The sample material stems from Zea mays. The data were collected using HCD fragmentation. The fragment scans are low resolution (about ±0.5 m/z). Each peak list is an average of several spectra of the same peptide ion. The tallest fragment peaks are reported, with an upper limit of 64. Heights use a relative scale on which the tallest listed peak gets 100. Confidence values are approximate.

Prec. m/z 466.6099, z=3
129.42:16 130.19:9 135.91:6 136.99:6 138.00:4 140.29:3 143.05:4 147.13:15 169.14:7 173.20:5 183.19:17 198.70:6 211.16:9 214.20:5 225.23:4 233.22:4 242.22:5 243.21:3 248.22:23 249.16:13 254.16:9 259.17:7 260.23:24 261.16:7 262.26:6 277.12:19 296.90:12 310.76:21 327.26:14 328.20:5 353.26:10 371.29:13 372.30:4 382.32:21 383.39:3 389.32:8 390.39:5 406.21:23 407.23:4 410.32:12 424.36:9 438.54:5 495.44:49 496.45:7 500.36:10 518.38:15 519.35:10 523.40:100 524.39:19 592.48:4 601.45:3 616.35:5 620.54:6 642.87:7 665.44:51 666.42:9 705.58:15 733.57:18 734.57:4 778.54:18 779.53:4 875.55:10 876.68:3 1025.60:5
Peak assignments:
- 523.40: b5
- 665.44: y5
- 495.44: a5
- 260.23: y2
- 310.76: b6²⁺
- 524.39: b5+i
- 778.54: y6
- 733.57: b7
- 147.13: y1
- 518.38: y4
- 327.26: b3
- 371.29: y3-H2O
- 410.32: y10³⁺
- 875.55: y7
- 500.36: y4-H2O
- 424.36: b4
- 666.42: y5+i
- 389.32: y3
- 642.87: y11²⁺
- 620.54: b6
- 438.54: y7²⁺
- 242.22: y2-H2O
- 734.57: b7+i
- 779.53: y6+i
- 876.68: y7+i
Match: IGRPVPLFEELK, secure
Modifications: none | Monoisotopic mass: 1396.8078 Da | Share of listed intensity explained: 58% | Backbone bonds with an ion: 11 of 11 | Order not shown by the fragments: none